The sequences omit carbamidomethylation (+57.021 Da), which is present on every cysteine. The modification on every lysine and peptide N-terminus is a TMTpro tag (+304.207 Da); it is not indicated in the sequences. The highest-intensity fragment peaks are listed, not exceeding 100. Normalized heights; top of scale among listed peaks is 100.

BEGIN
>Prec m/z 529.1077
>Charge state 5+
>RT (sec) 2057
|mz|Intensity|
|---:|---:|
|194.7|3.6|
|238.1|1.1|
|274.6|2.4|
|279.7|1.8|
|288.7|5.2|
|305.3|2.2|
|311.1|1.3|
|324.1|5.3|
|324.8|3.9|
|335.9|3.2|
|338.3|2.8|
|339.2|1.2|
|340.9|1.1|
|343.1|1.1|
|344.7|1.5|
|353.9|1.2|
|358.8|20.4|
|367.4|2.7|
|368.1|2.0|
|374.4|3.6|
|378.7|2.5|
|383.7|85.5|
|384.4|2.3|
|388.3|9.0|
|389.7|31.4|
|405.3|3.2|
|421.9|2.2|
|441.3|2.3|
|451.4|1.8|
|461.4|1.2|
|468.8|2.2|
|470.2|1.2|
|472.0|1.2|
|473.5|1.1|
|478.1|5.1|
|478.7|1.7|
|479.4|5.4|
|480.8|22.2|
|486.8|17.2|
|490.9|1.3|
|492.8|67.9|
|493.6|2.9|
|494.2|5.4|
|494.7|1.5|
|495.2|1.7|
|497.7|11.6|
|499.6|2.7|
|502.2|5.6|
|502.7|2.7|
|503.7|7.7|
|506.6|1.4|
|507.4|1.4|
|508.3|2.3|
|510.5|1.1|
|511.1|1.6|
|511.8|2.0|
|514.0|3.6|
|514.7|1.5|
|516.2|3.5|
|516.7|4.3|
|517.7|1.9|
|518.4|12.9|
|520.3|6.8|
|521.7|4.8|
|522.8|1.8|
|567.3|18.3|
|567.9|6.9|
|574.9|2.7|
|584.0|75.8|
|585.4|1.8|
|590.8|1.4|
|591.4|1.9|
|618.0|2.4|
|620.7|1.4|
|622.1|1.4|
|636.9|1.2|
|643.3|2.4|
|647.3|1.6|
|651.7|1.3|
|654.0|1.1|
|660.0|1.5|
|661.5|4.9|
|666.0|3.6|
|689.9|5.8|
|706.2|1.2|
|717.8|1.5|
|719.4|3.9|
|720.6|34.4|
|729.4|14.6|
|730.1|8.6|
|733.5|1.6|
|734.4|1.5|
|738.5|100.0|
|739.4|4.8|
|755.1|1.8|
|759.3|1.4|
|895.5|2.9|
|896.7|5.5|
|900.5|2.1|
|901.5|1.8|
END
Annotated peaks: 479.4 (b2), 486.8 (y12-H2O^3), 492.8 (y12^3), 567.3 (y8^2), 584.0 (b6^2), 618.0 (y9^2), 689.9 (y11^2), 729.4 (y12-H2O^2), 738.5 (y12^2)
Leading candidate: SSPASKPGSTPSRPSSAK
Chance of being right: 99%
Other possibilities: none in contention
PTMs: only the fixed ones; Chemical formula: C95[13C]21H196N26[15N]6O36; Calculated mass: 2640.5017 Da; Precursor error: +0.2 ppm; Matched intensity: 41%; Bonds covered: 5 of 17; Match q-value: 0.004; Protein match: Microtubule-associated protein RP/EB family member 2 (Mapre2, Q8R001); Protein's organism: Mus musculus; Order taken from the database: S1-S2, P3-K6, G8-S9, P11-K18

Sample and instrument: The origin of the sample is Mus musculus. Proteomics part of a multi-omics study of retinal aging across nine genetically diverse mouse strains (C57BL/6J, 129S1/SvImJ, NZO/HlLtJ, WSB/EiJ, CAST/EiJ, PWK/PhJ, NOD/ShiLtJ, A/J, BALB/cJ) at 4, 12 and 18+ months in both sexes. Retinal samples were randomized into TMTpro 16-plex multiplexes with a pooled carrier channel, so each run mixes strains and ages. Enzyme used for proteolysis: trypsin. Mass spectrometer: Orbitrap Eclipse. Fragmentation method: CID. Fragment masses are of low resolution, good to about 0.5 m/z.